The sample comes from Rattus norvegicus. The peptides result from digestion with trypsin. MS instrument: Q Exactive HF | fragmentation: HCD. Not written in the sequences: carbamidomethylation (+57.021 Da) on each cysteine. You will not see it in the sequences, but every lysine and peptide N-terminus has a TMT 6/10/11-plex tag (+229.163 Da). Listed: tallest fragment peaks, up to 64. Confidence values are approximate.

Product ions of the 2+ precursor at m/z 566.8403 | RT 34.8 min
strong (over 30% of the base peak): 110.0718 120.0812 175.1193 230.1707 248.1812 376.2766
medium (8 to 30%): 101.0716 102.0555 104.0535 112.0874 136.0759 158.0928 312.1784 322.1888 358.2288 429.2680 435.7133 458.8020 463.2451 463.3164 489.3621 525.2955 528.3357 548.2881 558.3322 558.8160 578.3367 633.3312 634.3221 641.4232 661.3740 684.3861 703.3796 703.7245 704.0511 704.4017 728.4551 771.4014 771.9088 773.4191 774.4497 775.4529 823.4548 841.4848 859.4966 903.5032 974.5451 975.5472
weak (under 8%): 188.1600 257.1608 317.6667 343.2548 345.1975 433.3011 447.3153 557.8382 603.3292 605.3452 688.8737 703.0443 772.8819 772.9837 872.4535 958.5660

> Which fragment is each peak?
intact tag 230.1707; y1 175.1193; imm(M) 104.0535; y7 775.4529; b5 728.4551; y1-17 158.0928; b2 429.2680; imm(Q) 101.0716; b1 358.2288; b3 528.3357; p-17(2+) 558.3322; b4 641.4232; b6 859.4966; imm(R-17) 112.0874; b6-18 841.4848; p-18(2+) 557.8382; b7 958.5660; y5 605.3452; y2-17 257.1608

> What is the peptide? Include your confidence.
QAVLSMVR 95%

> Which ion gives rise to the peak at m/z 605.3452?
The signal at m/z 605.3452 corresponds to y5, namely the last 5 residues (LSMVR), charge 1+.

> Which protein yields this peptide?
Serine/threonine kinase 19 (Whr1, A0A8I5ZJ96), residues 193 to 200; the same sequence is also encoded elsewhere (other genes: 1).